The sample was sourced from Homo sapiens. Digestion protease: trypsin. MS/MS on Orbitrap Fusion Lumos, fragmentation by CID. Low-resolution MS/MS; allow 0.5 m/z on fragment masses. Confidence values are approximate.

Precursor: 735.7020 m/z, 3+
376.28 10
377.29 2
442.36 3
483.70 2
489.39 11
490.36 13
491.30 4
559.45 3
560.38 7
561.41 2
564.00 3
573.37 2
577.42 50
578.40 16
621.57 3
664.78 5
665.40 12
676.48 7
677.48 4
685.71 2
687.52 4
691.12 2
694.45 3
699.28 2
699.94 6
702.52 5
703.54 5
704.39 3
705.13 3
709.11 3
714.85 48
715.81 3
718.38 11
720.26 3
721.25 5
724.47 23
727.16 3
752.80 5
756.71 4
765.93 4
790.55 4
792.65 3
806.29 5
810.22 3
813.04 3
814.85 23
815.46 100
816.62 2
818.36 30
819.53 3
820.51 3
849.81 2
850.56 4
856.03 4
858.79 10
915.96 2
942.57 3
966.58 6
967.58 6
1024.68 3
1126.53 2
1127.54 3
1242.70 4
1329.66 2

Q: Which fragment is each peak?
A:
376.28,y1 +K(tmt)
490.36,y2 +N
577.42,y3 +S
676.48,y4 +V
790.55,y5 +N
442.36,b2 +(tmt)-LV
966.58,b6
1126.53,b7 +C(cam)
814.85,b12++
858.79,b13++ +S
559.45,y3-H2O
560.38,y3-NH3
377.29,y1 iso1
491.30,y2 iso1
578.40,y3 iso1
677.48,y4 iso1

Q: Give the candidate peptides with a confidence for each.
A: (tmt)-LVFDDFC(cam)DSSNVSNK(tmt)
Assignment confidence: 99%
Other contenders: none

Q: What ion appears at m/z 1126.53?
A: m/z 1126.53 is b7: the first 7 residues (LVFDDFC), charge 1+.

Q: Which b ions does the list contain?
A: b2, b6, b7, b12 and b13.